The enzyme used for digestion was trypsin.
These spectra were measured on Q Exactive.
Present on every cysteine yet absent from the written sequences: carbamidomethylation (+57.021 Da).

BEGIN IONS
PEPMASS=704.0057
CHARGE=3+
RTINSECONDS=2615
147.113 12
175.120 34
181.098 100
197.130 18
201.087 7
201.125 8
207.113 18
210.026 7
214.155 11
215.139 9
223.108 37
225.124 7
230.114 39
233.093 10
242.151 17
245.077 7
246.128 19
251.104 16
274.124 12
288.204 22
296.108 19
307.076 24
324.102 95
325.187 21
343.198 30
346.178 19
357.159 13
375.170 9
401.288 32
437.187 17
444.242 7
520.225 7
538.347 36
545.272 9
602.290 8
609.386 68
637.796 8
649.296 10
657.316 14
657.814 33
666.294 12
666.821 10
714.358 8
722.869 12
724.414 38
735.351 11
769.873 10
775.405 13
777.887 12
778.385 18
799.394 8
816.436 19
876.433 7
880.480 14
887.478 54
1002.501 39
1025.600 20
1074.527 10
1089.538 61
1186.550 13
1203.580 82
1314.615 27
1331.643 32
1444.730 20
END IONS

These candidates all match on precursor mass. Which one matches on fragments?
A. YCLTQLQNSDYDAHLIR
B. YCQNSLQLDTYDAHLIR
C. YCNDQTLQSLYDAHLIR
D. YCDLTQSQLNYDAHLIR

(A)
Counting the matched b and y ions gives 19 for A, 9 for B, 9 for C and 9 for D.

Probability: 99%
Assigned peaks: y1 = 175.120, LT-H2O internal = 197.130, QL-CO internal = 214.155, LT internal = 215.139, TQ internal = 230.114, QL internal = 242.151, CL-CO internal = 246.128, CL internal = 274.124, y2 = 288.204, a2 = 296.108, b2 = 324.102, LTQ-H2O internal = 325.187, LTQ internal = 343.198, CLT-H2O internal = 357.159, CLT internal = 375.170, y3 = 401.288, b3 = 437.187, y7++ = 444.242, b4-H2O = 520.225, y4 = 538.347, y9++ = 545.272, y10++ = 602.290, y5 = 609.386, y11-H2O++ = 657.316, y11-NH3++ = 657.814, b5 = 666.294, y12-NH3++ = 714.358, y12++ = 722.869, y6 = 724.414, y13-H2O++ = 777.887, y13-NH3++ = 778.385, y7 = 887.478, y8 = 1002.501, y9 = 1089.538, y10-NH3 = 1186.550, y10 = 1203.580, y11-NH3 = 1314.615, y11 = 1331.643, y12 = 1444.730